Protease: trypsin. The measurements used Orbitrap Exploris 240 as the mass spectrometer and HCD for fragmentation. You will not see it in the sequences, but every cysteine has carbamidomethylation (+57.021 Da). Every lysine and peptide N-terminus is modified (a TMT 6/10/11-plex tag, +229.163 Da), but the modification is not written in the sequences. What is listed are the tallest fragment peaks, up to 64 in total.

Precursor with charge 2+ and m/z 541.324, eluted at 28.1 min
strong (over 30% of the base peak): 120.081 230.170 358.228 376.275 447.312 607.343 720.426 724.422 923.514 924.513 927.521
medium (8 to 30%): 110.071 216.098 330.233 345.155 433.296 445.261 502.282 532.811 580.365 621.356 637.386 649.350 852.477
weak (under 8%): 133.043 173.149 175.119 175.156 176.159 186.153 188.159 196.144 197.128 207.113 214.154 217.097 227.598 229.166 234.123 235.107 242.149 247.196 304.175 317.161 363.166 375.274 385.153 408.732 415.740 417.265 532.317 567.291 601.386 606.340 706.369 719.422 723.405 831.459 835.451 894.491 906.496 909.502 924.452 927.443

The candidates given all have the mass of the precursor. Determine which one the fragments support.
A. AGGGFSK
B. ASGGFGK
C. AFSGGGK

B, which is ASGGFGK. How many b and y ions match? 4 for A, 8 for B and 4 for C.

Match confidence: probable
Alternative assignments: AGSGFGK, outside chance
What each peak is (first sequence): 120.081 (immonium F), 230.170 (cleaved tag), 376.275 (y1), 417.265 (a3), 433.296 (y2), 445.261 (b3), 502.282 (b4), 532.317 (p-H2O 2+), 532.811 (p-NH3 2+), 580.365 (y3), 621.356 (a5), 637.386 (y4), 649.350 (b5), 706.369 (b6)